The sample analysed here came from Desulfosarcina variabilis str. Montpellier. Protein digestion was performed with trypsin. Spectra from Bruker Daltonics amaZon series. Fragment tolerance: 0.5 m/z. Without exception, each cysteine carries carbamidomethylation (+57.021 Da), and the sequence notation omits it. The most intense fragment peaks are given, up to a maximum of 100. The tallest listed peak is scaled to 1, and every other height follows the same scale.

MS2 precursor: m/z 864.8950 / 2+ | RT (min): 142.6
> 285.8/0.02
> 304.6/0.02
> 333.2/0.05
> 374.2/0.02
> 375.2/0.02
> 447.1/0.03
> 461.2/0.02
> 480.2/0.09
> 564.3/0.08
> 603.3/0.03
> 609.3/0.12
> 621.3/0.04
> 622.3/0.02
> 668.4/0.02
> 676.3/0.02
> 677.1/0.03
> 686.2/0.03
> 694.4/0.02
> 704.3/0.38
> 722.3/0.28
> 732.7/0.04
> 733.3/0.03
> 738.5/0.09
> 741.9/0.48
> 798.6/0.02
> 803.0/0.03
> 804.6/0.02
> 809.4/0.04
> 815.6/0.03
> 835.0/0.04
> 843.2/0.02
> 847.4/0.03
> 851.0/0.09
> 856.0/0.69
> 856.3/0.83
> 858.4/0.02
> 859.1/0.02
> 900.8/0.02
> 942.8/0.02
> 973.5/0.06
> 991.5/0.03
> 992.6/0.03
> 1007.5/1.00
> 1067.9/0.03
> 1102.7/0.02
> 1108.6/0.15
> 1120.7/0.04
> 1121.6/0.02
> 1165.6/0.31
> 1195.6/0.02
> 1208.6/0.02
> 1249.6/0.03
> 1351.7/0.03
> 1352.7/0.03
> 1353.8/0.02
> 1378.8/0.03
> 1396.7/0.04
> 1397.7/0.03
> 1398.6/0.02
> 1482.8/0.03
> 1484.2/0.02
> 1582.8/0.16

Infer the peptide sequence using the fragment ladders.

A precursor at m/z 864.8950 with charge 2+ means a neutral mass of 1727.775 Da.

y ladder, read from the C-terminal end, beginning with water plus a proton (19.018):
y2 333.2: +314.2 = a mass that would fit K/Q + W
y3 480.2: +147.0 = F
y4 609.3: +129.1 = E
y5 738.5: +129.2 = E
y6 809.4: +70.9 = A
y8 1007.5: +198.1 = a mass that would fit P + T, or V + V
y9 1108.6: +101.1 = T
y10 1165.6: +57.0 = G
y(n) 1351.7: +186.1 = a mass that would fit W, or A + D, or E + G, or S + V
y(n) 1482.8: +131.1 = M
Spacing between the final y ion and MH+: 246.0 = a mass that would fit D + M, or F + V, or M(+15.99) + V

The b-ion series, read from the N-terminus, with a start of 1.007 (one proton):
b(n) 564.3: +563.3 = residues left unassigned
b(n) 621.3: +57.0 = G
b(n) 722.3: +101.0 = T
b(n) 991.5: +269.2 = a mass that would fit L/I + R
b(n) 1120.7: +129.2 = E
b(n) 1249.6: +128.9 = E
b(n) 1396.7: +147.1 = F
b(n) 1582.8: +186.1 = W
(MH+ - H2O) less the final b ion: 128.0 = K/Q

These steps get as far as [246.0 Da]M[186.1 Da]GT[198.1 Da]AEEFW(K/Q), leaving the gaps open.

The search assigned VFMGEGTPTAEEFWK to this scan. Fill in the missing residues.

246.0 = VF (calculated 246.137)
186.1 = GE (calculated 186.064)
198.1 = PT (calculated 198.100)
Total: 1727.787 Da calculated, 1727.775 Da from the precursor.

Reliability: very high, 99%
Matched peaks: y8 1007.5, parent-H2O(2+) 856.3, y13(2+) 741.9, b7-H2O 704.3, y10 1165.6, b7 722.3, b14 1582.8, y9 1108.6, y4 609.3, y3 480.2, y5 738.5, b5 564.3, b10-H2O 973.5, y2 333.2, b13 1396.7, b11 1120.7, y6 809.4, b6 621.3, b6-H2O 603.3, y12 1351.7, b13 13C 1397.7, b10 991.5, y12 13C 1352.7, y13 1482.8, b12 1249.6, y14(2+) 815.6, y12(2+) 676.3, b11-H2O 1102.7, b11 13C 1121.6